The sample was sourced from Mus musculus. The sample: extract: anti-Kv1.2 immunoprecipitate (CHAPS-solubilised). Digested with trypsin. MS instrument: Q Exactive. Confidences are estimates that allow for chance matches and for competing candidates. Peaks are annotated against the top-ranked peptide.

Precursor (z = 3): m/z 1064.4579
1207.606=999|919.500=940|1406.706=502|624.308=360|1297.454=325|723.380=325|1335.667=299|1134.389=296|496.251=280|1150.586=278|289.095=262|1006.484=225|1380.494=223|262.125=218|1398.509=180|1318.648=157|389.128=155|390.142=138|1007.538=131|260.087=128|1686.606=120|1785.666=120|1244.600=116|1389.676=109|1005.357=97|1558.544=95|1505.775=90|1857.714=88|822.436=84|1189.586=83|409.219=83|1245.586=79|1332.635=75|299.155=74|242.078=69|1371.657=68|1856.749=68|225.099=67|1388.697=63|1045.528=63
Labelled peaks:
225.099	internal-SH
242.078	b(2)-H2O
260.087	b(2)
289.095	internal-C(cam)Q
389.128	b(3)
390.142	internal-TC(cam)Q
409.219	y(3)
496.251	y(4)
624.308	y(5)
723.380	y(6)
822.436	y(7)
919.500	y(8)
1005.357	b(8)
1045.528	y(10)-H2O
1134.389	b(9)
1150.586	y(11)
1189.586	y(12)-H2O
1207.606	y(12)
1297.454	b(10)
1318.648	y(13)-NH3
1335.667	y(13)
1380.494	b(11)-H2O
1388.697	y(14)-H2O
1389.676	y(14)-NH3
1398.509	b(11)
1406.706	y(14)
1505.775	y(15)
1558.544	b(12)
1686.606	b(13)
1785.666	b(14)
Suggested sequence: SD(cam)EYNSHDEYTC(cam)QVAQGSGSPVVQSFSR
Estimated probability: 35%
Lower-ranked matches: (cam)-SDEYNSHDEYTC(cam)QVAQGSGSPVVQSFSR, probability 35%